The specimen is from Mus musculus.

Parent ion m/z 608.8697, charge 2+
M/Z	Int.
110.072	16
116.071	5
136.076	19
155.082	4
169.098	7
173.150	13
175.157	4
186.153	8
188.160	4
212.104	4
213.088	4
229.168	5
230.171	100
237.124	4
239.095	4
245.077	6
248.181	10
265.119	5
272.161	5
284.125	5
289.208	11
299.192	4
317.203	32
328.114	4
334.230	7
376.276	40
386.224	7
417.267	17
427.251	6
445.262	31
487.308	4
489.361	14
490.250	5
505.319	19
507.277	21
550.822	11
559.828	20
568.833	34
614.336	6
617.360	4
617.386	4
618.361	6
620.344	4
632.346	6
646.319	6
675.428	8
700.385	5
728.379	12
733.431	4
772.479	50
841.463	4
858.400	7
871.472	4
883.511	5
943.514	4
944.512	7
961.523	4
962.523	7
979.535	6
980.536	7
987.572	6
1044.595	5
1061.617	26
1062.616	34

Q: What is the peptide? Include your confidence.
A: [TMT6plex]-SQPGQ[Deamidated]LK[TMT6plex]
Confidence: 99%

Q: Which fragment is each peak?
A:
y1 376.276
y2 489.361
y4 675.428
y5 772.479
b1 317.203
b2 445.262
b5 728.379
b6 841.463
y6-NH3 883.511
b2-H2O 427.251
a1 289.208
a2 417.267
a5 700.385
internal PGQ[Deamidated] 284.125
tag ion 230.171

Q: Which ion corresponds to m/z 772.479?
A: Assignment for m/z 772.479: y5, i.e. the last 5 residues (PGQLK), charge 1+.

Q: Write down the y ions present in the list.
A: y1, y2, y4 and y5.

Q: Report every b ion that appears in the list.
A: b1, b2, b5 and b6.

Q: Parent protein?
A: Seminal vesicle secretory protein 3A (Svs3a, F2Z472), residues 132 to 138.